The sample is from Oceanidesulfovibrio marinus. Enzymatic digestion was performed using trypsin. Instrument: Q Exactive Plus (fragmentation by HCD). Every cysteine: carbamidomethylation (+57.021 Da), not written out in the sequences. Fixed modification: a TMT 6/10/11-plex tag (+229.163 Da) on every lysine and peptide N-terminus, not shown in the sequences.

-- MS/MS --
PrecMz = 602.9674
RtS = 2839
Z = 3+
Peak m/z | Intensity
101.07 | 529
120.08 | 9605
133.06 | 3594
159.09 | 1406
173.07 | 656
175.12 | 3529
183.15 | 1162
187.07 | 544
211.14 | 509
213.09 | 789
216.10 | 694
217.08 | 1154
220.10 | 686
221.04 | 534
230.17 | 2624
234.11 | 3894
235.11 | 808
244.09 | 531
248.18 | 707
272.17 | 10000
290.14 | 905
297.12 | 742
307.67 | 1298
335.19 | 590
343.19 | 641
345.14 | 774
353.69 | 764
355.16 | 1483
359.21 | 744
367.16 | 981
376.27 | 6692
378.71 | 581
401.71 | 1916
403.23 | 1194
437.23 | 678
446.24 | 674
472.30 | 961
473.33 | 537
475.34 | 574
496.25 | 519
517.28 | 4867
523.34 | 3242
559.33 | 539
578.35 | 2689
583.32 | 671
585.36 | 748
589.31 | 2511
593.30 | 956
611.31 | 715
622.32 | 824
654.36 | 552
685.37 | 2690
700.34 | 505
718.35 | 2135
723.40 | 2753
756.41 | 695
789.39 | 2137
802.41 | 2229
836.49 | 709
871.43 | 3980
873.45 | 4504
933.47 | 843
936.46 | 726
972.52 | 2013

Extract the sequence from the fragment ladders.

Precursor m/z = 602.9674, charge = 3+, neutral mass = 1805.880 Da.

y ladder, read from the C-terminal end, beginning with water plus a proton (19.018):
y1 175.12: +156.10 = R
y2 290.14: +115.02 = D
y3 403.23: +113.09 = L/I
y4 589.31: +186.08 = W
y5 718.35: +129.04 = E
y6 789.39: +71.04 = A
y7 936.46: +147.07 = F
Final y -> MH+: 870.43 = an unread stretch

Series: b; read from: N-terminus; start: a proton (1.007):
b1 359.21: +358.20 = E with the terminal +229.16
b2 446.24: +87.03 = S
b3 517.28: +71.04 = A
b5 685.37: +168.09 = possibly A + P
b6 756.41: +71.04 = A
b7 871.43: +115.02 = D

Result: ESA<168.09>ADFAEWLDR, incomplete where a mass is shown. Any L could be I.

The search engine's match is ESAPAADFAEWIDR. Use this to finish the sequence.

168.09 = PA (calculated 168.090)
Calculated mass 1805.879 Da; observed 1805.880 Da.

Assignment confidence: confident
Peak identities: 120.08 = imm F | 517.28 = b(3) | 871.43 = b(7) | 175.12 = y(1) | 685.37 = b(5) | 230.17 = tag ion | 589.31 = y(4) | 789.39 = y(6) | 718.35 = y(5) | 355.16 = int(PAAD) | 159.09 = imm W | 403.23 = y(3) | 290.14 = y(2) | 359.21 = b(1) | 936.46 = y(7) | 756.41 = b(6) | 446.24 = b(2) | 700.34 = y(5)-H2O